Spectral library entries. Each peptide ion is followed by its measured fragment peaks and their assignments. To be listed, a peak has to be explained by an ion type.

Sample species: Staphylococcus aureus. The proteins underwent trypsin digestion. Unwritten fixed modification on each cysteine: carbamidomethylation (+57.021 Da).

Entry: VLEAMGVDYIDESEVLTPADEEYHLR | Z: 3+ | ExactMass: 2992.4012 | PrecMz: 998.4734
m/z (Th),I,annotation
213.16,2922,b2
217.08,245,ES internal
243.13,293,LE internal
288.20,439,y2
314.17,922,LEA internal
314.21,313,a3
342.20,1509,b3
413.24,1410,b4
425.26,423,y3
435.19,352,GVDY internal
544.28,358,b5
565.27,1496,y9++
588.32,540,y4
601.30,608,b6
615.79,503,y10++
700.37,620,b7
717.37,289,y5
815.40,287,b8
846.42,995,y6
961.44,853,y7
978.46,352,b9
992.49,256,prec-H2O+++
1032.48,627,y8
1091.54,351,b10
1129.53,9999,y9
1225.58,369,y21++
1230.58,4165,y10
1343.67,3349,y11
1442.73,1294,y12
1551.70,263,b14
1571.77,521,y13
1658.81,861,y14
1787.84,375,y15
1902.89,851,y16
Probability: 99%

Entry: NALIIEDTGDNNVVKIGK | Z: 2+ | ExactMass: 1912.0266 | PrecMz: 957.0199
m/z (Th),I,annotation
158.09,1079,a2
186.09,2395,b2
204.13,1752,y2
271.18,2202,a3
299.17,9999,b3
317.22,2097,y3
412.26,3554,b4
445.31,2272,y4
525.34,1290,b5
544.38,1210,y5
871.54,800,y8
1043.59,868,y10
1144.63,1689,y11
1259.66,1473,y12
1260.66,1587,y12 13C
1388.69,2566,y13
1501.78,4157,y14
1614.86,853,y15
1615.88,1140,y15 13C
1709.95,828,y16-H2O
Probability: 99%

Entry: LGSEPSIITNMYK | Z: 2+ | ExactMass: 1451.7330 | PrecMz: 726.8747
m/z (Th),I,annotation
102.05,260,immonium E
129.10,889,y1-H2O
136.08,747,immonium Y
143.12,630,a2
147.11,684,y1
157.10,413,PS-CO internal
167.08,428,PS-H2O internal
171.11,2356,b2
185.09,700,PS internal
189.09,412,SE-CO internal
199.07,996,SE-H2O internal
217.08,1345,SE internal
240.13,1637,b3-H2O
256.09,1124,GSE-H2O internal
258.14,2464,b3
274.10,601,GSE internal
280.17,511,PSI-H2O internal
298.18,948,PSI internal
310.18,1033,y2
359.19,997,a4
369.18,2413,b4-H2O
387.19,1393,b4
411.26,402,PSII internal
441.22,343,y3
533.78,3108,y9++
555.26,666,y4
656.31,2232,y5
769.39,2773,y6
779.42,291,b8-H2O
882.48,1477,y7
969.50,1742,y8
1049.53,466,y9-NH3
1066.56,9999,y9
1282.63,497,y11
1339.65,995,y12
Probability: 99%

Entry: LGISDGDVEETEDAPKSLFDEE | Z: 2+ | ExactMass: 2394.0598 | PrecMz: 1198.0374
m/z (Th),I,annotation
171.11,803,b2
201.12,1097,IS internal
226.16,2276,PK internal
245.08,1012,ED internal
259.09,1611,y2-H2O
277.10,690,y2
284.20,1338,b3
371.23,1176,b4
373.17,1272,GISD internal
375.11,2464,SDGD internal
468.25,1222,b5-H2O
486.25,1793,b5
525.27,691,b6-H2O
539.20,1187,y4
573.34,1814,PKSLF internal
640.30,1214,y11++
658.31,3120,b7
688.37,1647,PKSLFD internal
729.38,1305,a8
739.37,1323,b8-H2O
757.37,1680,b8
867.41,817,y7
868.40,1139,b9-H2O
886.42,854,b9
946.44,770,y8-H2O
964.46,9999,y8
1015.46,746,b10
1035.50,5043,y9
1150.53,2478,y10
1279.57,1846,y11
1360.57,1410,b13
1362.60,1025,y12-H2O
1380.62,4543,y12
1413.61,834,b14-H2O
1431.62,1043,b14
1491.64,1297,y13-H2O
1509.66,3205,y13
1638.70,5161,y14
1737.78,2234,y15
1835.76,735,y16-NH3
1852.80,968,y16
1856.89,754,b18
1909.83,2237,y17
2024.87,1643,y18
2111.87,1076,y19
Probability: 99%

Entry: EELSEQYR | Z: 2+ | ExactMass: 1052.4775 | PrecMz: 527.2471
m/z (Th),I,annotation
84.04,1344,immonium E-H2O
86.10,9999,immonium L/I
102.06,1459,a1
173.13,846,LS-CO internal
175.12,1798,y1
199.07,804,SE-H2O internal
201.12,696,LS internal
217.08,522,SE internal
231.10,2519,a2
241.08,1833,b2-H2O
259.09,2375,b2
321.16,382,y2-NH3
332.66,337,y5-H2O++
338.18,1587,y2
449.22,568,y3-NH3
466.24,2293,y3
595.29,2464,y4
664.31,419,y5-H2O
682.32,7802,y5
795.40,3115,y6
Probability: 99%

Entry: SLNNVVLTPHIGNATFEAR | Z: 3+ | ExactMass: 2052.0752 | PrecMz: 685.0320
m/z (Th),I,annotation
173.13,7609,a2
175.12,822,y1
185.16,2032,VL-CO internal
201.12,2813,b2
213.16,2163,VL internal
229.09,2282,NN internal
235.12,3733,PH internal
246.16,1603,y2
251.15,1228,HI internal
313.19,741,NVV internal
315.17,947,b3
328.16,2367,NNV internal
412.18,1628,b4-NH3
427.23,1275,NNVV internal
429.21,1122,b4
511.25,1432,b5-NH3
528.28,1457,b5
558.29,4703,y10++
606.81,9999,y11++
648.33,767,y12-H2O++
657.33,1760,y12++
713.88,1445,y13++
763.41,4769,y14++
865.42,7062,y8
978.50,4772,y9
1115.57,1103,y10
1212.61,7420,y11
1313.67,1849,y12
Probability: 99%